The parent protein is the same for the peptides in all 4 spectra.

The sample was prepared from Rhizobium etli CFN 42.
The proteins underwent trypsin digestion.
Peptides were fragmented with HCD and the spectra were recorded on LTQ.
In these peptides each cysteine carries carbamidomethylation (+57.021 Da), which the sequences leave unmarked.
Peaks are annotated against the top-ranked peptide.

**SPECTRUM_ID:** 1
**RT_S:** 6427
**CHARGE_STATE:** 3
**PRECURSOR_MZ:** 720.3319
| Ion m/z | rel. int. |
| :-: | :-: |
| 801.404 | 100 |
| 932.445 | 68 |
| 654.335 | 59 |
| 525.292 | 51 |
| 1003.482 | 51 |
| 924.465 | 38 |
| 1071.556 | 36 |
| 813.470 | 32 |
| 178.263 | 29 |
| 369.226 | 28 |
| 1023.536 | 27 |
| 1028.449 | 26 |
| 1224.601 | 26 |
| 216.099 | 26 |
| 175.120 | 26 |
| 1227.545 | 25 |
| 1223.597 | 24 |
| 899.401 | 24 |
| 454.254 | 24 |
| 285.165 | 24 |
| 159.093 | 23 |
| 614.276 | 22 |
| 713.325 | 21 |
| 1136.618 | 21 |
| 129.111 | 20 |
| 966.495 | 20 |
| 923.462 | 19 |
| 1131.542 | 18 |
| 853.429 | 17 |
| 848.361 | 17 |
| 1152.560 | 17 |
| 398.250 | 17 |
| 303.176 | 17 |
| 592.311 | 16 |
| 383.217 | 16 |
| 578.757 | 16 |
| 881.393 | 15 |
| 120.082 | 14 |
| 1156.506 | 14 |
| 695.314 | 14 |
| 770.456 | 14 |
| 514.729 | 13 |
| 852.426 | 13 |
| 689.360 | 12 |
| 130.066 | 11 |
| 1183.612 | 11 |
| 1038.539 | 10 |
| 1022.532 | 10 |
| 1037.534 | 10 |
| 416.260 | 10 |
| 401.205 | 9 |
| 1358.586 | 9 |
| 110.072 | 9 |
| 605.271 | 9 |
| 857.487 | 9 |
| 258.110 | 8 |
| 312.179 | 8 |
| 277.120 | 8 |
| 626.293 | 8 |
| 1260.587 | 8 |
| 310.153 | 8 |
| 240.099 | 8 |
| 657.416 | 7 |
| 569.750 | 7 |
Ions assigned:
mz,ion
175.120,y1 +R
312.179,y2 +H
383.217,y3 +A
454.254,y4 +A
525.292,y5 +A
654.335,y6 +E
801.404,y7 +F
401.205,y7^2+
932.445,y8 +M
1003.482,y9 +A
1131.542,y10 +Q
1260.587,y11 +E
310.153,b3 +ATH
626.293,b6 +TNT
713.325,b7 +S
899.401,b8 +W
1028.449,b9 +E
514.729,b9^2+
1156.506,b10 +Q
578.757,b10^2+
1227.545,b11 +A
614.276,b11^2+
1358.586,b12 +M
695.314,b7-H2O
881.393,b8-H2O
569.750,b10-H2O^2+
605.271,b11-H2O^2+
216.099,int. TN
240.099,int. EQ-H2O
258.110,int. EQ
277.120,int. FE
110.072,immonium H
120.082,immonium F
159.093,immonium W
Sequence: ATHTNTSWEQAMFEAAAHR
Assignment confidence: firm

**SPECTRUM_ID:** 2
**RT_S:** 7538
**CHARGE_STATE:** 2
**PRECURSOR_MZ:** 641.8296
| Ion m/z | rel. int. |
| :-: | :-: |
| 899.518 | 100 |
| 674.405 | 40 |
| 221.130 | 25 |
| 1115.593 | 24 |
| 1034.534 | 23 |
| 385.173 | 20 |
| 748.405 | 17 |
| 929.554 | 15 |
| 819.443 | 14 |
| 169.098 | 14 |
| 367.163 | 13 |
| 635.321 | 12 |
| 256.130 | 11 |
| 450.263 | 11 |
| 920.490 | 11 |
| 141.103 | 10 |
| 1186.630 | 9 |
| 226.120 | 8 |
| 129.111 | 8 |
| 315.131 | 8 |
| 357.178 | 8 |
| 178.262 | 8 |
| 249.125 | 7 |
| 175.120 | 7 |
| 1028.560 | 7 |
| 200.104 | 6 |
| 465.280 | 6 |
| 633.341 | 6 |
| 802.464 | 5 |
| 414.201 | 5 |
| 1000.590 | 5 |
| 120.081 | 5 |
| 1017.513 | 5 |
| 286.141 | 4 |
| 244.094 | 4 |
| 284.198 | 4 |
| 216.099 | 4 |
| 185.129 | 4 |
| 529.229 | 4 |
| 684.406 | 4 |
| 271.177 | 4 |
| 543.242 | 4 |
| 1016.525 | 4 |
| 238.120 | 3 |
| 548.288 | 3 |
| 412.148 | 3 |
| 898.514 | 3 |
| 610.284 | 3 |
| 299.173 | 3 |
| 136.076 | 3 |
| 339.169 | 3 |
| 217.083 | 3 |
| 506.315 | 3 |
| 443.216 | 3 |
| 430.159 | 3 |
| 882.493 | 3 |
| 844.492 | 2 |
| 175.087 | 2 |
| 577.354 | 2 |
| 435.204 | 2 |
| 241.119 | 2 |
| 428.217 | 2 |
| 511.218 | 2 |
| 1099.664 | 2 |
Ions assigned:
mz,ion
175.120,y1 +R
435.204,y3 +ME
548.288,y4 +L
635.321,y5 +S
748.405,y6 +L
819.443,y7 +A
920.490,y8 +T
1034.534,y9 +N
249.125,b2 +TF
1016.525,y9-H2O
1017.513,y9-NH3
221.130,a2
120.081,immonium F
Sequence: TFNTALSLMER
Assignment confidence: firm

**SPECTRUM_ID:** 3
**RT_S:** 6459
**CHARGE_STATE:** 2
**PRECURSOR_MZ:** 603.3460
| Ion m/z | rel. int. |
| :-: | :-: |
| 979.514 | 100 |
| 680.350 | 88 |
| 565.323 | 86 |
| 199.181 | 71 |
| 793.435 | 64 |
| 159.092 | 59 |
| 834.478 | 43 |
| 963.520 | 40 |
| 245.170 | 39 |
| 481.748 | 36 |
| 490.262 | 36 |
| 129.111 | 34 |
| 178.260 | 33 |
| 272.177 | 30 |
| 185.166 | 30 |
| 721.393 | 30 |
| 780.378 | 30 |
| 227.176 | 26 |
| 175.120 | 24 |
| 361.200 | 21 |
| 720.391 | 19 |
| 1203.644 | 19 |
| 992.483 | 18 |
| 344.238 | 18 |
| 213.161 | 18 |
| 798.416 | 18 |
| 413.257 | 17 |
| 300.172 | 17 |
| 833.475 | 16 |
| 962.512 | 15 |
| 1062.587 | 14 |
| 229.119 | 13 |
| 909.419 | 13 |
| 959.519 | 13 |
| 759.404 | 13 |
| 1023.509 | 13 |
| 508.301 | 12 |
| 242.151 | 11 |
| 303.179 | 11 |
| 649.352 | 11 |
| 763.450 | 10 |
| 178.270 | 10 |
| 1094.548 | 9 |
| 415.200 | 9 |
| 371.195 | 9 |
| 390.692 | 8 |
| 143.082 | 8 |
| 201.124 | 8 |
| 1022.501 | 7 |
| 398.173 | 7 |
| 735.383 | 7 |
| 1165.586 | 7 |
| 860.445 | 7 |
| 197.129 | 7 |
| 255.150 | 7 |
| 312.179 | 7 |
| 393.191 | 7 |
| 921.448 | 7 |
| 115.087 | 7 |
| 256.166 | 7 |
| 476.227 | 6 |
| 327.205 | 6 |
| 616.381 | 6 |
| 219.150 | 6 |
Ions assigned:
mz,ion
175.120,y1 +R
312.179,y2 +H
508.301,y4 +PV
565.323,y5 +G
680.350,y6 +D
793.435,y7 +L
979.514,y8 +W
490.262,y8^2+
227.176,b2 +LI
413.257,b3 +W
481.748,y8-NH3^2+
199.181,a2
197.129,int. PV
201.124,int. LD-CO
229.119,int. LD
272.177,int. IW-CO
300.172,int. IW
415.200,int. WLD
159.092,immonium W
Sequence: LIWLDGPVHR
Assignment confidence: firm

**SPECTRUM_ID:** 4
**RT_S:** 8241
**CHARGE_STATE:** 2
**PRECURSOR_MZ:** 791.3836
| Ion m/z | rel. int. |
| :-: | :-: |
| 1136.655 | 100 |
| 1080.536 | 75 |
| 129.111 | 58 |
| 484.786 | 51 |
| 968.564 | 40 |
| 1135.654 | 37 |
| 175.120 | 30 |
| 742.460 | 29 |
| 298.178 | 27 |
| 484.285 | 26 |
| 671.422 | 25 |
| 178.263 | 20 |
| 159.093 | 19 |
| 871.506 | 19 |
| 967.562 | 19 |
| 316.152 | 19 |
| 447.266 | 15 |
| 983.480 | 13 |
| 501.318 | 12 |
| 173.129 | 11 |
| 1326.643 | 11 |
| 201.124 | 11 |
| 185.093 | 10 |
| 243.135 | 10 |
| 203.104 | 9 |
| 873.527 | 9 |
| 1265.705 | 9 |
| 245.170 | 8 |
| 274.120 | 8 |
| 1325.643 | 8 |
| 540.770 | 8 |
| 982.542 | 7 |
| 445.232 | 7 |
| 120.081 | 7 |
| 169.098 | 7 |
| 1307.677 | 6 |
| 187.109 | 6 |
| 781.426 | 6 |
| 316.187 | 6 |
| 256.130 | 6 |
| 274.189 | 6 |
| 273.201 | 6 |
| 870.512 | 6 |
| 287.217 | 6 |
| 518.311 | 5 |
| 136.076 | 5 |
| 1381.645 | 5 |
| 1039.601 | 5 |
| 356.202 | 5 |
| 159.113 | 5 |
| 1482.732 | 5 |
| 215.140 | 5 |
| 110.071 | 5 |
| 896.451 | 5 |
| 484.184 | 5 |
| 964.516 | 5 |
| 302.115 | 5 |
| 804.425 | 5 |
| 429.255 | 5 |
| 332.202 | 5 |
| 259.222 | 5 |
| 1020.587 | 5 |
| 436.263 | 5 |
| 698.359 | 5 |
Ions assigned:
mz,ion
175.120,y1 +R
781.426,y7
896.451,y8 +D
983.480,y9 +S
1080.536,y10 +P
540.770,y10^2+
1381.645,y12 +DW
201.124,b2 +SL
316.152,b3 +D
173.129,a2
136.076,immonium Y
159.093,immonium W
Sequence: SLDWPSDTAAYISR
Assignment confidence: firm
Probable co-eluting peptide: TTLEPAPPVGLDLTR [z=2] - b2 203.104, b3 316.187, b4 445.232, y8 870.512, y9 967.562, y11 1135.654

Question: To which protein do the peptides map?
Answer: Alpha-mannosidase protein (RHE_PF00487, Q2JYF9).

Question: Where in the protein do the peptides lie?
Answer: LIWLDGPVHR (84-93), SLDWPSDTAAYISR (127-140), TFNTALSLMER (221-231), ATHTNTSWEQAMFEAAAHR (768-786).

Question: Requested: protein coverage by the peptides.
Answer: The covered part amounts to 54 of 956 residues (6%).